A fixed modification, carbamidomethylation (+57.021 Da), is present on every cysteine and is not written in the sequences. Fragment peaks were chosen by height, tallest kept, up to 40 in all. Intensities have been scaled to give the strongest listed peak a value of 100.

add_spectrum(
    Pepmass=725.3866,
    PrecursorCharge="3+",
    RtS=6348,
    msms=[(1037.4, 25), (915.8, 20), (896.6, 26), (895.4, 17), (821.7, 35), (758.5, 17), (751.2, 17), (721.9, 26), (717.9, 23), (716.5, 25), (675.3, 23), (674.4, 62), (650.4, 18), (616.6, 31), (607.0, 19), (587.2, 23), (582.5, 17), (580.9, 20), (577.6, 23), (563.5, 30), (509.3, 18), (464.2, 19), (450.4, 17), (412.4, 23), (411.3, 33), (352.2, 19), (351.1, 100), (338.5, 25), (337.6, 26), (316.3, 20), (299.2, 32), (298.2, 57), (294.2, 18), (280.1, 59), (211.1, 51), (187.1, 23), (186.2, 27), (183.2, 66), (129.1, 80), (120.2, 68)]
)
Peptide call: EAPLPAESTLSQEFPLLGKF (confidence 90%)
Modifications: none | Theoretical neutral mass: 2173.1307 Da | Precursor error: +3.3 ppm | Backbone bonds with an ion: 9 of 19 | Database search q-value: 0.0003 | Source protein: Response regulator (BK022_16090, A0A1S1P436) | Organism: Methylorubrum extorquens | Measured neutral mass: 2173.138 Da
Ion assignments: 120.2 (Imm-F), 183.2 (b2-H2O), 280.1 (b3-H2O), 294.2 (y2), 298.2 (b3), 351.1 (y3), 352.2 (y3 iso1), 411.3 (b4), 464.2 (y4), 577.6 (y5), 674.4 (y6), 675.3 (y6 iso1), 751.2 (b14^2), 821.7 (y7), 896.6 (b9)

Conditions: The specimen is from Methylorubrum extorquens PA1. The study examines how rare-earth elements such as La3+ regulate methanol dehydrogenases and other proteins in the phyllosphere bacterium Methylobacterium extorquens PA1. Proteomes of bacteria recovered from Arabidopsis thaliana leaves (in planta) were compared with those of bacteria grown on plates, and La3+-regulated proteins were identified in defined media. Recorded for this sample: strain: PA1; material: bacterial cells. Proteins were cut into peptides with trypsin. For these measurements the instrument was Orbitrap Fusion and fragmentation was done by HCD. Fragment m/z values are accurate only to about 0.5.